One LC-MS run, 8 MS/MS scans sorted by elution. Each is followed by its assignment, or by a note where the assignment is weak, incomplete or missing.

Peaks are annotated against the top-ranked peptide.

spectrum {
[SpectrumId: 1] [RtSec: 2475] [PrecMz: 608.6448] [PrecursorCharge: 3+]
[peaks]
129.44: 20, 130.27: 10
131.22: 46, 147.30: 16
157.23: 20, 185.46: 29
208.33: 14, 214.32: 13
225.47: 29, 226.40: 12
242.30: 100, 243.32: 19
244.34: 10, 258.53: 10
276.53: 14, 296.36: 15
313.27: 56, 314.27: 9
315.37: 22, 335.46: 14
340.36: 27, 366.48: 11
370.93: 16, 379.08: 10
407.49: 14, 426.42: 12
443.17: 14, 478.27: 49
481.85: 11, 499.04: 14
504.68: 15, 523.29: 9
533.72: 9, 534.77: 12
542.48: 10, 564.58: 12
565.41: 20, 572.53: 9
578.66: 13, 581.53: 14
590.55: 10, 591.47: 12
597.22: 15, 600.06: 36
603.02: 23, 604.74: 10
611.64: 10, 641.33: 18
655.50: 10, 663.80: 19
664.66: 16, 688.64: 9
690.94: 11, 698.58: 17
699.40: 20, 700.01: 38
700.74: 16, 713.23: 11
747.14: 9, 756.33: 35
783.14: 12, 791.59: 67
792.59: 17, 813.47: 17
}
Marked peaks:
- b2, 242.30
- b3, 313.27
- y9++, 478.27
- y13++, 700.01
- y14++, 756.33
- precursor-H2O+++, 603.02
- y5, 641.33
- y7, 813.47
- y1, 147.30
- b4 or b8-H2O++, 426.42
- y10++, 542.48
Putative peptide: LQALAN[+0.9840]EQAATAHEVEK, probability 0.40; LQALANEQAATAHEVEK with an M+1 precursor, probability 0.30; LQALANEQ[+0.9840]AATAHEVEK, probability 0.25
Measured neutral mass: 1822.913 Da

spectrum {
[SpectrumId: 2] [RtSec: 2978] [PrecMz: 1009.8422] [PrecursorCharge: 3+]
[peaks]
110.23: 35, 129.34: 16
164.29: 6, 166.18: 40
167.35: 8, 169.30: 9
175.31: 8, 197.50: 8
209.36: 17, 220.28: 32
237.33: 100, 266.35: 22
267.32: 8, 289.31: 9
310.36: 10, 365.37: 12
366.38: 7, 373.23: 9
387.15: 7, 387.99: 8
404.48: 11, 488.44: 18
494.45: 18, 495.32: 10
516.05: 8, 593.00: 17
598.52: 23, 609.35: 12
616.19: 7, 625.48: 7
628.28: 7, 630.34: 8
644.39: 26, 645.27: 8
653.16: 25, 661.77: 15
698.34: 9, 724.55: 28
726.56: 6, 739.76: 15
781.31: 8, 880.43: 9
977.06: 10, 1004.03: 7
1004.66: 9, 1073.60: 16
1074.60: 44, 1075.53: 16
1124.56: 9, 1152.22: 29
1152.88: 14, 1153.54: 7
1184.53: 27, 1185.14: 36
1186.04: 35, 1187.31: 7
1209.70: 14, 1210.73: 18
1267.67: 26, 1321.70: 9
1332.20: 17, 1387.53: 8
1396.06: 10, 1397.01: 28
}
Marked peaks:
- b2, 237.33
- y19++, 1074.60
- immonium H, 110.23
- b6, 724.55
- y23++, 1267.67
- b4, 494.45
- y11++, 593.00
- a2, 209.36
- y24++, 1332.20
- y12++, 661.77
- y21++, 1152.88
- b3, 365.37
- b5, 609.35
- y3, 404.48
- y20++, 1124.56
- b8, 880.43
- y12, 1321.70
- y1, 175.31
- b7 or b14-NH3++, 781.31
- y25-H2O++, 1387.53
- precursor-H2O+++, 1004.03
Putative peptide: VHKEDDGVPVIC[+57.0215]Q[+0.9840]VEHPAVTGNLQTQR, probability 0.65; VHKEDDGVPVIC[+57.0215]QVEHPAVTGN[+0.9840]LQTQR, probability 0.15; VHKEDDGVPVIC[+57.0215]QVEHPAVTGNLQTQR with an M+1 precursor, probability 0.10; something else, probability 0.10
Measured neutral mass: 3026.505 Da

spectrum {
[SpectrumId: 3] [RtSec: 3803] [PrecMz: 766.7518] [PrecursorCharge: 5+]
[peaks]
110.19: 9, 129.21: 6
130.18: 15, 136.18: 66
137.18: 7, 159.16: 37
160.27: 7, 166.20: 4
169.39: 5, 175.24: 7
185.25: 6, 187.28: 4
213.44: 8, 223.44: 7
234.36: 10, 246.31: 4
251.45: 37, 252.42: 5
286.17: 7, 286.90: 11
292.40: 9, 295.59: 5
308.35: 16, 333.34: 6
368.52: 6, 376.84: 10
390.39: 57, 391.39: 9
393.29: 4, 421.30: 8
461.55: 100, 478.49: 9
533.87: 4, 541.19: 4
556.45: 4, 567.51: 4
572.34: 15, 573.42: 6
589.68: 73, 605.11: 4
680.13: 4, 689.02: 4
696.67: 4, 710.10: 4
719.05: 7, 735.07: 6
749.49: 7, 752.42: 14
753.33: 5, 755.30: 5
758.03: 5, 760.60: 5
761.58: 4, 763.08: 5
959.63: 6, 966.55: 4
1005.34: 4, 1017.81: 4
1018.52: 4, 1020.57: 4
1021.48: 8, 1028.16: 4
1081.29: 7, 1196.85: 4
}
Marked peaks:
- y5, 461.55
- y6, 589.68
- immonium Y, 136.18
- y4, 390.39
- b2, 251.45
- immonium W, 159.16
- b3, 308.35
- y6-NH3, 572.34
- y7, 752.42
- y7++, 376.84
- b2-NH3, 234.36
- b5, 478.49
- immonium H, 110.19
- y4 13C, 391.39
- b4, 421.30
- y1, 175.24
- a2, 223.44
- y6-NH3 13C, 573.42
- y3, 333.34
- y7 13C, 753.33
- b13++, 710.10
- y2, 246.31
Putative peptide: LHGLGPEDEGIYHC[+57.0215]APSAWVQHADYSWYQAGSAR with an M+1 precursor, probability 0.85; something else, probability 0.15
Elemental formula: C171H238N48O52S
Measured neutral mass: 3828.723 Da (M+1 peak)
Stretches of unproven order: L1-H2, P6-H13, C14-W27

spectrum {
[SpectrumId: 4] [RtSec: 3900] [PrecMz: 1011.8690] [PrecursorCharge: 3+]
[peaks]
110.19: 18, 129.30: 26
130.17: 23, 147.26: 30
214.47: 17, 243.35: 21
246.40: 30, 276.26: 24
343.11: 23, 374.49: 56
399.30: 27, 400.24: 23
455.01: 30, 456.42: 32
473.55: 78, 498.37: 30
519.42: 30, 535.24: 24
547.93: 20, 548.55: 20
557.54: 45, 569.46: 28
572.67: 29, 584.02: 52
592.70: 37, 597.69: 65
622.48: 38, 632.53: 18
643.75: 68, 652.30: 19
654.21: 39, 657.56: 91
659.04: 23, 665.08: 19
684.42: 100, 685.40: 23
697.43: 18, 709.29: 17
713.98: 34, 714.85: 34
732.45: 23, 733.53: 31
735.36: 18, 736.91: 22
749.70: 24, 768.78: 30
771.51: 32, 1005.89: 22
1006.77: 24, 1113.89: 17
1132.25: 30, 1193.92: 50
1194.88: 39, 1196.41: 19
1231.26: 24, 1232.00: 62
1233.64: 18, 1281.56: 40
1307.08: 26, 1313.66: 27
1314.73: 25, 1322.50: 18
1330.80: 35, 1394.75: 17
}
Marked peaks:
- b6, 684.42
- b13++, 657.56
- y5, 473.55
- y7, 643.75
- y12++, 597.69
- b24++, 1232.00
- y4, 374.49
- y12, 1193.92
- b11++, 557.54
- b25++, 1281.56
- y12 13C, 1194.88
- y13++, 654.21
- b26++, 1330.80
- b14++, 713.98
- y8, 771.51
- b9++, 456.42
- y10++, 519.42
- y2, 246.40
- y1, 147.26
- b4, 498.37
- b22++, 1132.25
- y9++, 455.01
- y6, 572.67
- b5, 569.46
- b3, 399.30
- b13, 1313.66
- a1 or y1-H2O, 129.30
- y13, 1307.08
- b13 13C, 1314.73
- b15++, 749.70
- b6++, 343.11
- b6 13C, 685.40
- b23++, 1196.41
- immonium H, 110.19
- b28++, 1394.75
- b11, 1113.89
Putative peptide: RLEVADGGLDSAELATQ[+0.9840]LGVEHQAVVGAVK, probability 0.75; RLEVADGGLDSAELATQLGVEHQAVVGAVK with an M+1 precursor, probability 0.10; something else, probability 0.15
Measured neutral mass: 3032.585 Da

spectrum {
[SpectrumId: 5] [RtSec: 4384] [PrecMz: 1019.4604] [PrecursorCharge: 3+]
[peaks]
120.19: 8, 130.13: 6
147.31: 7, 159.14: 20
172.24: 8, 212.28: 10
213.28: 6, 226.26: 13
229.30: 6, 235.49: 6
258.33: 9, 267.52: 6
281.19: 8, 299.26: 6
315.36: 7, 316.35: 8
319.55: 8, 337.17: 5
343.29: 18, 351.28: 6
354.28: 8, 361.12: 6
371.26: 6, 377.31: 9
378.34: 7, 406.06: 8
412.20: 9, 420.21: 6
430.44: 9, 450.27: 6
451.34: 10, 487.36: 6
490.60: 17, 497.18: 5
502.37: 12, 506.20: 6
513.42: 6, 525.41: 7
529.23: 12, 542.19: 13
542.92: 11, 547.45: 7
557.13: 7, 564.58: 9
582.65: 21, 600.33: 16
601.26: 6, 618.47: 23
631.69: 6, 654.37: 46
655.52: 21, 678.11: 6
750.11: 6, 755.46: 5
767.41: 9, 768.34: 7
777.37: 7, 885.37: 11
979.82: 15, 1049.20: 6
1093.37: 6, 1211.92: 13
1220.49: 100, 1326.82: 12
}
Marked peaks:
- y20++, 1220.49
- y6, 654.37
- b7, 618.47
- y6 13C, 655.52
- immonium W, 159.14
- y9++, 490.60
- b7-H2O, 600.33
- y9, 979.82
- y7, 767.41
- b5, 430.44
- b3-H2O, 258.33
- immonium F, 120.19
- y3, 319.55
- b4-H2O, 315.36
- y10++, 547.45
- y1, 147.31
- y17++, 1049.20
- b7-H2O 13C, 601.26
- b13-H2O++, 678.11
- b6, 487.36
Putative peptide: STSGPGMPMNWPQ[+0.9840]FEEWNPDLPHTTAK, probability 0.35; STSGPGMPMN[+0.9840]WPQFEEWNPDLPHTTAK, probability 0.30; STSGPGMPMNWPQFEEWN[+0.9840]PDLPHTTAK, probability 0.10; STSGPGMPMNWPQFEEWNPDLPHTTAK with an M+1 precursor, probability 0.05; something else, probability 0.20
Measured neutral mass: 3055.359 Da

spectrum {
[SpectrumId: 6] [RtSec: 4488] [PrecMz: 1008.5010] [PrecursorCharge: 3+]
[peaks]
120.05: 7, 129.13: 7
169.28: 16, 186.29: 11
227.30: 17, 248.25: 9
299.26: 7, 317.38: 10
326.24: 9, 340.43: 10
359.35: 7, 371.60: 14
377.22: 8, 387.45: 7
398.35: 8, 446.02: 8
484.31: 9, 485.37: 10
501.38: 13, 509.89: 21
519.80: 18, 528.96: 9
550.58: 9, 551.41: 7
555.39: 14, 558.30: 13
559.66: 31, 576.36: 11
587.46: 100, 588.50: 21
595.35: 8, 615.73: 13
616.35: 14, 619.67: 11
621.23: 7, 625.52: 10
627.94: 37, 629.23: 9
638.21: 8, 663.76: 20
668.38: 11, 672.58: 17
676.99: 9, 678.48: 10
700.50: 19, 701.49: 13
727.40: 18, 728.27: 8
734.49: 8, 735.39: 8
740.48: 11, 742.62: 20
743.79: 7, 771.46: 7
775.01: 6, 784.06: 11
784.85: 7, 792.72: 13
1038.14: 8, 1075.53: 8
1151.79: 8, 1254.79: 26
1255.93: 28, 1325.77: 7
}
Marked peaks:
- y5, 587.46
- y12++, 627.94
- y12, 1254.79
- y5 13C, 588.50
- y13++, 663.76
- y6, 700.50
- b10++, 519.80
- b2, 186.29
- b11++, 576.36
- y2, 248.25
- y3, 377.22
- b11, 1151.79
- b6, 638.21
- b6-NH3, 621.23
- y7, 771.46
- y3-H2O, 359.35
- y13, 1325.77
- y1-H2O, 129.13
Putative peptide: NADLHSGTELIVDN[+0.9840]SMAPASDLALPLETK, probability 0.65; NADLHSGTELIVDNSMAPASDLALPLETK with an M+1 precursor, probability 0.25
Measured neutral mass: 3022.481 Da

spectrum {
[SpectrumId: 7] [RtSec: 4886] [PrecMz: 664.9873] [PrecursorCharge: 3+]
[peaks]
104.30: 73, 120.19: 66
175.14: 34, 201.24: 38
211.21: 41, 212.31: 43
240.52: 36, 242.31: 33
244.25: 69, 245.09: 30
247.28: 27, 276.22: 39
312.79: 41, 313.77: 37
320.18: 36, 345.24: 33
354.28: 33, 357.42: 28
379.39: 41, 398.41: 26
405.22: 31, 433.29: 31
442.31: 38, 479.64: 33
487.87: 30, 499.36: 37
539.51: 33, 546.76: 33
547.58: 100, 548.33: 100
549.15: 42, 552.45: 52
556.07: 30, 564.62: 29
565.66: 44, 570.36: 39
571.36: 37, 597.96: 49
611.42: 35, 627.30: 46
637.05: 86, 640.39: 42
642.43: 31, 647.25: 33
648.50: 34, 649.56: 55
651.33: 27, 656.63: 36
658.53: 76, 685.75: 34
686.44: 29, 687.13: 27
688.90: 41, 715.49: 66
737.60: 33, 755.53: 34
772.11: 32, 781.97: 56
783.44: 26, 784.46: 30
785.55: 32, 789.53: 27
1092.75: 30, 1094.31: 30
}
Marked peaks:
- y12++, 715.49
- immonium F, 120.19
- y4, 552.45
- y2, 276.22
- y1, 175.14
- b10++, 546.76
- y13++, 772.11
- y3, 405.22
- b10, 1092.75
- a6, 651.33
- b2, 247.28
- b7-H2O, 789.53
Putative peptide: MN[+0.9840]GFIDQIDGIVHFETR, probability 0.98
Elemental formula: C88H133N23O28S
Measured neutral mass: 1991.940 Da
Stretches of unproven order: M1-N2, G3-F4, D6-G10, I11-H13

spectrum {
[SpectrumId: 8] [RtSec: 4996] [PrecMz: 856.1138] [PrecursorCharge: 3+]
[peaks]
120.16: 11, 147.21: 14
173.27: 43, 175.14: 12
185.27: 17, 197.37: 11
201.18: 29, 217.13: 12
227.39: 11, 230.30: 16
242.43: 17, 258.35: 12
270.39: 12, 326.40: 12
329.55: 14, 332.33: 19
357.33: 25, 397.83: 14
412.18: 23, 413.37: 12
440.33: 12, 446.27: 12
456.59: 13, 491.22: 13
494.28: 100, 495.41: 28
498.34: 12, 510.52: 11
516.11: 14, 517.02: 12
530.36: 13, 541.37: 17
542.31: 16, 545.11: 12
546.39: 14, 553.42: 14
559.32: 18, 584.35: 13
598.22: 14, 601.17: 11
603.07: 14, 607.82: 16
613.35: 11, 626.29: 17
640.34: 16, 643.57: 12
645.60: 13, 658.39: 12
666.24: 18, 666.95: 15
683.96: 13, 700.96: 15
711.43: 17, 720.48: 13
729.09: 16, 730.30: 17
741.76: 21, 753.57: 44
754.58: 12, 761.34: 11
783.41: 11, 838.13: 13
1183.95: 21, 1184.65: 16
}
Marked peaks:
- y4, 494.28
- y7, 753.57
- a2, 173.27
- b2, 201.18
- y4 13C, 495.41
- y6, 666.24
- b7-H2O, 640.34
- y1, 147.21
- b6, 545.11
- y7 13C, 754.58
- y12+++ or a5, 446.27
- b7, 658.39
Putative peptide: VTSEGALAEMLGADLQILSGDPHLK with an M+1 precursor, probability 0.70; something else, probability 0.30
Measured neutral mass: 2565.320 Da (M+1 peak)

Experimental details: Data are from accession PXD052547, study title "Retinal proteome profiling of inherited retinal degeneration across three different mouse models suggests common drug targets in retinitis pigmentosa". The specimen is from Mus musculus. The study profiles the retinal proteome of three inherited retinal degeneration mouse models (rd10, RhoP23H/WT and Rpe65 knockout) against age- and sex-matched wild-type mice to find shared disease pathways and drug targets in retinitis pigmentosa. Cohorts were raised at two institutions and measured in three facilities with data-dependent or data-independent acquisition. The runs here are P23H heterozygous retinas from one data-dependent acquisition cohort. The digestion used trypsin. The mass spectrometer used was Orbitrap Fusion Lumos, with HCD as the fragmentation method. MS2 resolution: low (0.5 m/z tolerance).